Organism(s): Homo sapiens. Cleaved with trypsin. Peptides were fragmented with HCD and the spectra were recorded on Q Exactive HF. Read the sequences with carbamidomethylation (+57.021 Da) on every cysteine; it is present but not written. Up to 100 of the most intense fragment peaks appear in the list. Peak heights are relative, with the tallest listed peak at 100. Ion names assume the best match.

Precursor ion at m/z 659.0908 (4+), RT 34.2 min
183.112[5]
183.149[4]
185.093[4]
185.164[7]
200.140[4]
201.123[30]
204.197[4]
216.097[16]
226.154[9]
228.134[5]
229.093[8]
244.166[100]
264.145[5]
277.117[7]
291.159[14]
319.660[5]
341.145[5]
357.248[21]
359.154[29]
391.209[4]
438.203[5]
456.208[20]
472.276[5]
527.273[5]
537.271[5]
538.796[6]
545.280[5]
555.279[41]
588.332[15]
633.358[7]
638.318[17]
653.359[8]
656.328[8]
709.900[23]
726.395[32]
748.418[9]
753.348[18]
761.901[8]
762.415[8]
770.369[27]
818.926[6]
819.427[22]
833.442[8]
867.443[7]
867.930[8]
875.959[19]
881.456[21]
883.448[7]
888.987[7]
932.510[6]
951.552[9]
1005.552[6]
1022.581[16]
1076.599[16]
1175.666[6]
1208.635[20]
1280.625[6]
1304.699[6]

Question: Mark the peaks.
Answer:
244.166: y2 +PK
357.248: y3 +I
472.276: y4 +D
748.418: y6 +YL
1005.552: y8 +EK
1076.599: y9 +A
538.796: y9²⁺
1175.666: y10 +V
588.332: y10²⁺
1304.699: y11 +E
726.395: y12²⁺ +F
761.901: y13²⁺ +A
818.926: y14²⁺ +N
875.959: y15²⁺ +N
932.510: y16²⁺ +L
359.154: b3 +KDD
456.208: b4 +P
555.279: b5 +V
656.328: b6 +T
770.369: b7 +N
883.448: b8 +L
226.154: y2-H2O
867.443: y15-NH3²⁺
341.145: b3-H2O
438.203: b4-H2O
537.271: b5-H2O
638.318: b6-H2O
319.660: b6-H2O²⁺
753.348: b7-NH3
183.112: internal-VT-H2O
200.140: internal-NL-CO
201.123: internal-VT
216.097: internal-TN
228.134: internal-NL
229.093: internal-NN
277.117: internal-FE

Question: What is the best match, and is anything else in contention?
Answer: KDDPVTNLNNAFEVAEKYLDIPK, almost certain

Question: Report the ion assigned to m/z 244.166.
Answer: Identity of m/z 244.166: y2 - the last 2 residues (PK), charge 1+.

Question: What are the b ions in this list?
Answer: b3, b4, b5, b6, b7 and b8.

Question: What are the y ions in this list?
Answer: y2, y3, y4, y6, y8, y9, y10, y11, y12, y13, y14, y15 and y16.

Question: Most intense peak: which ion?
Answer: The ion y2 gives the peak at m/z 244.166; it corresponds to the last 2 residues (PK), charge 1+.